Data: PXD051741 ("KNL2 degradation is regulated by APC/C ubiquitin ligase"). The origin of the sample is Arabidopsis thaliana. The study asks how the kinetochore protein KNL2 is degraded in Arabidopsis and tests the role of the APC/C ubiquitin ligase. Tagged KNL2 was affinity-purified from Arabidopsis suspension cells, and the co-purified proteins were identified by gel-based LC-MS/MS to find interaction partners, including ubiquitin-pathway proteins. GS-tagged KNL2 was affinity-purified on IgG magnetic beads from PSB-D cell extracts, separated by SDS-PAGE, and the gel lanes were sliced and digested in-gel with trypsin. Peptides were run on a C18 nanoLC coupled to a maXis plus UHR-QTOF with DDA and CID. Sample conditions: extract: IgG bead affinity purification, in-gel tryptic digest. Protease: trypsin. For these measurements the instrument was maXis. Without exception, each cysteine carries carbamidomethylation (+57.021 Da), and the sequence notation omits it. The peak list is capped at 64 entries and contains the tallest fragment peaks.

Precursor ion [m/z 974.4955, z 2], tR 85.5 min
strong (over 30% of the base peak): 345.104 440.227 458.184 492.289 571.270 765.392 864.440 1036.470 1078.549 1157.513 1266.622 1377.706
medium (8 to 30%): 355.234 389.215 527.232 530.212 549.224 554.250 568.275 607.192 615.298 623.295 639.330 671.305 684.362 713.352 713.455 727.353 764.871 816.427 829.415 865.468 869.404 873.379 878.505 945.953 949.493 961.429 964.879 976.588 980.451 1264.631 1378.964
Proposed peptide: DNDIILWDVVGESGLFR
How sure: very strong
PTMs: none
Calculated mass: 1946.9738 Da
Mass error: +1.4 ppm
Cleavages seen: 8 of 16
Order not fixed by the main ion series: D1-D3, D8-V9, G11-S13, G14-R17
Peak assignments:
  765.392 y7
  1078.549 y10
  345.104 b3
  1377.706 y12
  458.184 b4
  571.270 b5
  864.440 y8
  492.289 y4
  1264.631 y11
  684.362 b6
  554.250 b5-17